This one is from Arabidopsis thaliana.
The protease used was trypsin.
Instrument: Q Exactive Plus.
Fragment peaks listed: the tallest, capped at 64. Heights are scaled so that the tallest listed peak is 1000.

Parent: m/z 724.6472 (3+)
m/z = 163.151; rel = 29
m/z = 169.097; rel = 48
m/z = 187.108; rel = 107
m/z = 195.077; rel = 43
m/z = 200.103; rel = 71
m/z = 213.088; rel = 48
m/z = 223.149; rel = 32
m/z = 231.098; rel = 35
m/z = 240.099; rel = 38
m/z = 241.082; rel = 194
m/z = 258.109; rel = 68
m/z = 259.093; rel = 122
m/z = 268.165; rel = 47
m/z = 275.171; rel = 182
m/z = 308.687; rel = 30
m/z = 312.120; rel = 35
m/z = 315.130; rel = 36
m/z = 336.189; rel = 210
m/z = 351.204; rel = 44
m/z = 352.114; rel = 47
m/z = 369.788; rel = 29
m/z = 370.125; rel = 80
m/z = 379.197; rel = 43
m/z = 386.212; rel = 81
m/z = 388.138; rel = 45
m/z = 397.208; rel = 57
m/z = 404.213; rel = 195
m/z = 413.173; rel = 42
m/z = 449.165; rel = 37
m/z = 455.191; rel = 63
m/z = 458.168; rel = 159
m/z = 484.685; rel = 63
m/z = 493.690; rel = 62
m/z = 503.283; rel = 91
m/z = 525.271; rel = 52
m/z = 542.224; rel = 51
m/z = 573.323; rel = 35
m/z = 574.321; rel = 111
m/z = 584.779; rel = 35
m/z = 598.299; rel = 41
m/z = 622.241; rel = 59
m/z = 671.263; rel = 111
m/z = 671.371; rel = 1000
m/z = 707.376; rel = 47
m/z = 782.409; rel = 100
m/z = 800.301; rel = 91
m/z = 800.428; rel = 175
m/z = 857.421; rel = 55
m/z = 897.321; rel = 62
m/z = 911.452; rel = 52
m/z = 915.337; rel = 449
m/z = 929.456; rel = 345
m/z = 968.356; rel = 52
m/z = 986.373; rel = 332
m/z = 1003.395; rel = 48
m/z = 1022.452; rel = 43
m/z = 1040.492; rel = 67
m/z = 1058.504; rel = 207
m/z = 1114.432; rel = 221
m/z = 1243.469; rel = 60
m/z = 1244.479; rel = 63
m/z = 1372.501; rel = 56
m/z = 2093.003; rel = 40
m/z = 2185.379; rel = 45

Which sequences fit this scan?
STEHSEEDAQEEEPAVEGAK (prob. 0.99)

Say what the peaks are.
m/z 169.097: internal PA
m/z 200.103: internal AQ
m/z 213.088: internal TE-H2O
m/z 231.098: internal TE
m/z 240.099: internal QE-H2O
m/z 241.082: internal EE-H2O
m/z 258.109: internal QE
m/z 259.093: internal EE
m/z 268.165: internal PAV
m/z 275.171: y3
m/z 315.130: internal DAQ
m/z 336.189: y7²⁺
m/z 370.125: internal EEE-H2O
m/z 388.138: internal EEE
m/z 397.208: internal EPAV
m/z 404.213: y4
m/z 449.165: b8-H2O²⁺
m/z 455.191: b4
m/z 458.168: b8²⁺
m/z 484.685: b9-H2O²⁺
m/z 493.690: b9²⁺
m/z 503.283: y5
m/z 525.271: internal PAVEGA
m/z 542.224: b5
m/z 574.321: y6
m/z 584.779: y11-H2O²⁺
m/z 622.241: b11²⁺
m/z 671.263: b6
m/z 671.371: y7
m/z 782.409: y8-H2O
m/z 800.301: b7
m/z 800.428: y8
m/z 897.321: b8-H2O
m/z 911.452: y9-H2O
m/z 915.337: b8
m/z 929.456: y9
m/z 968.356: b9-H2O
m/z 986.373: b9
m/z 1040.492: y10-H2O
m/z 1058.504: y10
m/z 1114.432: b10
m/z 1243.469: b11
m/z 1244.479: b11 M+1
m/z 1372.501: b12